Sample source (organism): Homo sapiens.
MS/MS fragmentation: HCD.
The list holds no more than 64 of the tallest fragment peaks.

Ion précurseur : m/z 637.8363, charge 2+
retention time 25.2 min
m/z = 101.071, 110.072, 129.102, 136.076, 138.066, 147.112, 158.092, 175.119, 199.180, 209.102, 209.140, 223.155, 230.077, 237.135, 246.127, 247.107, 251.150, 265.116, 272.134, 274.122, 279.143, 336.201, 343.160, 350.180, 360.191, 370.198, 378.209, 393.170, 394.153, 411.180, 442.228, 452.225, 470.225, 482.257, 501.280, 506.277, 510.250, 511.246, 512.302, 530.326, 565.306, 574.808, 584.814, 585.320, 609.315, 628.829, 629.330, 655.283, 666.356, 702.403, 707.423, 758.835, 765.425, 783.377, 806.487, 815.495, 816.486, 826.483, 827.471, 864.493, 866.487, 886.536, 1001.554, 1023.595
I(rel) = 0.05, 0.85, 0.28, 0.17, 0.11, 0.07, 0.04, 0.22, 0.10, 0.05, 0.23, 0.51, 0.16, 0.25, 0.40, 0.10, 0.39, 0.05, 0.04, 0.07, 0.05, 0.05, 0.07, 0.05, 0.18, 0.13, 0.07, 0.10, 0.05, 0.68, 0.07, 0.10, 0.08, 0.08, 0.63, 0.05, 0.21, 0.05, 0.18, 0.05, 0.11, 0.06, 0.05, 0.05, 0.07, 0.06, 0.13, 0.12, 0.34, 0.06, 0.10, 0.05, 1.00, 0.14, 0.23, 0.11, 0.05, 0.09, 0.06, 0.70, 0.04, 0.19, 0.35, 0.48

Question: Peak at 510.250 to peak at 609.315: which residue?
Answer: Measured gap 99.065 versus residue mass 99.068: a match to valine (V).

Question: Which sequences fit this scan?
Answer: C(cam)LHVVTLYNR
Match confidence: 99%
Also possible: none found

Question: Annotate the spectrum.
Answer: 175.119 (y1) | 452.225 (y3) | 565.306 (y4) | 666.356 (y5) | 765.425 (y6) | 864.493 (y7) | 1001.554 (y8) | 501.280 (y8^2) | 274.122 (b2) | 411.180 (b3) | 510.250 (b4) | 609.315 (b5) | 158.092 (y1-17) | 272.134 (y2-17) | 393.170 (b3-18) | 246.127 (a2) | 482.257 (a4) | 628.829 (prec-18^2) | 629.330 (prec-17^2) | 209.140 (internal-HV-28) | 223.155 (internal-LH-28) | 237.135 (internal-HV) | 251.150 (internal-LH) | 336.201 (internal-HVV) | 110.072 (immonium H) | 136.076 (immonium Y)

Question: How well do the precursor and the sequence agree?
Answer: Since the calculated m/z is 637.8373, the error works out to -1.6 ppm.

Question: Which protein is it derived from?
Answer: Glycogen phosphorylase, brain form (PYGB, P11216), residues 581 to 590.